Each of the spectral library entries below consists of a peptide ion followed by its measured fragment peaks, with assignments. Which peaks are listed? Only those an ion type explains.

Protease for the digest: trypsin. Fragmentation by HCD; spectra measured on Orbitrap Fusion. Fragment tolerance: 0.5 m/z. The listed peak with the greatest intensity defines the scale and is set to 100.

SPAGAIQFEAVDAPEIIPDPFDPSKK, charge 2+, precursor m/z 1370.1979
129.06 | 10 "y1-H2O"
185.16 | 11 "b2"
313.11 | 23 "b4"
366.23 | 11 "b5-H2O"
384.15 | 29 "b5"
459.24 | 88 "y4"
460.25 | 20 "y4 M+1"
497.14 | 30 "b6"
498.31 | 11 "b6 M+1"
574.21 | 14 "y5"
625.26 | 24 "b7"
772.40 | 16 "b8"
818.38 | 100 "y7"
819.28 | 38 "y7 M+1"
884.35 | 12 "b9-NH3"
901.40 | 21 "b9"
902.35 | 14 "b9 M+1"
972.40 | 20 "b10"
973.39 | 11 "b10 M+1"
984.43 | 11 "y18 2+"
1030.43 | 77 "y9"
1031.44 | 44 "y9 M+1"
1071.43 | 24 "b11"
1072.51 | 13 "b11 M+1"
1143.61 | 15 "y10"
1186.56 | 16 "b12"
1187.52 | 12 "b12 M+1"
1257.54 | 15 "b13"
1258.53 | 13 "b13 M+1"
1482.78 | 42 "y13"
1483.77 | 36 "y13 M+1"
1553.89 | 21 "y14"
1554.90 | 15 "y14 M+1"
Confidence: 0.99